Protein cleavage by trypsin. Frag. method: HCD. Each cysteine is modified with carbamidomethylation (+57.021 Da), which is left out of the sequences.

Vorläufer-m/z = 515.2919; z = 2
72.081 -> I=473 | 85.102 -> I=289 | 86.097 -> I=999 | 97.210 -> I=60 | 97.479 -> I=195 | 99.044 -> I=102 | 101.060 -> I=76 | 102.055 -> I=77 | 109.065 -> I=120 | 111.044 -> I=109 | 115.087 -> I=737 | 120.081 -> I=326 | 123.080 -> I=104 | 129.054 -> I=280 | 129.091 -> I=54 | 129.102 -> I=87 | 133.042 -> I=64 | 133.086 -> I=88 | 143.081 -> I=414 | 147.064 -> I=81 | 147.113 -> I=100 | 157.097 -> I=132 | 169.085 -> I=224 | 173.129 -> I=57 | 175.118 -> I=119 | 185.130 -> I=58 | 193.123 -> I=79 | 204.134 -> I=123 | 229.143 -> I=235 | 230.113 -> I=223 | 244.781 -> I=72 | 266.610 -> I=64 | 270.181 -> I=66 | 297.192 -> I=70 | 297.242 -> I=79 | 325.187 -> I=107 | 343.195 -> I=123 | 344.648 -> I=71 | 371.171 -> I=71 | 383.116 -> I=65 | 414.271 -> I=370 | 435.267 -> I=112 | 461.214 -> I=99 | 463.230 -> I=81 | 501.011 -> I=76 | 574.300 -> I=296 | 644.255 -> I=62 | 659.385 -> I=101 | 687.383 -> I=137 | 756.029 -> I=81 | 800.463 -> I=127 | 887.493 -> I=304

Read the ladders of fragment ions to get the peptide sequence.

The precursor at m/z 515.2919, charge 2+, has a neutral mass of 1028.569 Da.

y ladder, starting at 19.018 for water plus a proton, read from the C-terminus:
y1 147.113: +128.095 = K
y2 204.134: +57.021 = G
y4 414.271: +210.137 = a gap (could be L/I + P, in either order)
y5 574.300: +160.029 = C(+57.02)
y6 687.383: +113.083 = L/I
y7 800.463: +113.080 = L/I
y8 887.493: +87.030 = S
Step from the last y ion to MH+: 142.08 = a mass that would fit A + A

b ladder (N-terminus first), start = proton (1.007):
b? 143.081: +142.074 = a mass that would fit A + A
b? 230.113: +87.032 = S
b? 343.195: +113.082 = L/I

The steps fix <142.074>SLLC<210.137>GK, where a mass stands for residues that they leave open. L = Leu or Ile.

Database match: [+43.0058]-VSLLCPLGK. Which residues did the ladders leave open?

142.074: [+43.0058]-V, 142.074 by calculation
210.137: PL, 210.137 by calculation
Peptide mass: 1028.569 Da (calculated).

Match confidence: 99%
Fragment annotation: 86.097 is immonium L/I | 115.087 is a1 | 72.081 is immonium V | 143.081 is b1 | 414.271 is y4 | 887.493 is y8 | 574.300 is y5 | 230.113 is b2 | 687.383 is y6 | 800.463 is y7 | 343.195 is b3 | 204.134 is y2 | 325.187 is b3-18 | 147.113 is y1 | 129.102 is y1-18 | 371.171 is LCP internal | 133.042 is immonium C(cam)